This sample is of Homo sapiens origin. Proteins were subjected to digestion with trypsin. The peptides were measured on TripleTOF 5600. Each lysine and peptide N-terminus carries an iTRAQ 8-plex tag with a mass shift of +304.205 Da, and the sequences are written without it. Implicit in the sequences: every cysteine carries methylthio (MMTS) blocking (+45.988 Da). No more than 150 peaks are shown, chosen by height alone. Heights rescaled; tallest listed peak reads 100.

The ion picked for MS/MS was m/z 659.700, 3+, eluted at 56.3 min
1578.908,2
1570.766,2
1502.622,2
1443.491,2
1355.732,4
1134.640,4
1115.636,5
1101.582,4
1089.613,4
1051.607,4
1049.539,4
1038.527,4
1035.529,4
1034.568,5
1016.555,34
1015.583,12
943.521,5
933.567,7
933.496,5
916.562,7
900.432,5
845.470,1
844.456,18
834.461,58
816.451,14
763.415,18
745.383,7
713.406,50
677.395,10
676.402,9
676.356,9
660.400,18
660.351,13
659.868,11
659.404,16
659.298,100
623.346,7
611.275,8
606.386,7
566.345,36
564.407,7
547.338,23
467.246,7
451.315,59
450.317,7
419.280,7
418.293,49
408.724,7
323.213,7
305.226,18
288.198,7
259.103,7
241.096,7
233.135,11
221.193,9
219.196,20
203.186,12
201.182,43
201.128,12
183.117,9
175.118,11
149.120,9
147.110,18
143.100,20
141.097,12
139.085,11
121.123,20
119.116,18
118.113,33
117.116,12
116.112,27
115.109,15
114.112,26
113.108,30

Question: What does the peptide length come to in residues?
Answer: 12 residues in total.

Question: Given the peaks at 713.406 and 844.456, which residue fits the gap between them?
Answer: The gap equals 131.050 and corresponds to methionine (M), which has a residue mass of 131.040.

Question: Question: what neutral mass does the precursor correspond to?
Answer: 1976.078 Da [(m/z − 1.00728) × 3].

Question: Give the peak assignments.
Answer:
451.315	y1
566.345	y2
713.406	y3
844.456	y4
943.521	y5
418.293	b1
547.338	b2
763.415	b4
834.461	b5
1034.568	b7
816.451	b5-H2O
1016.555	b7-H2O
1115.636	b8-H2O
113.108	reporter ion
114.112	reporter ion
115.109	reporter ion
116.112	reporter ion
117.116	reporter ion
118.113	reporter ion
119.116	reporter ion
121.123	reporter ion

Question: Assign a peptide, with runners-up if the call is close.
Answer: LEESAVTVMFDK, very high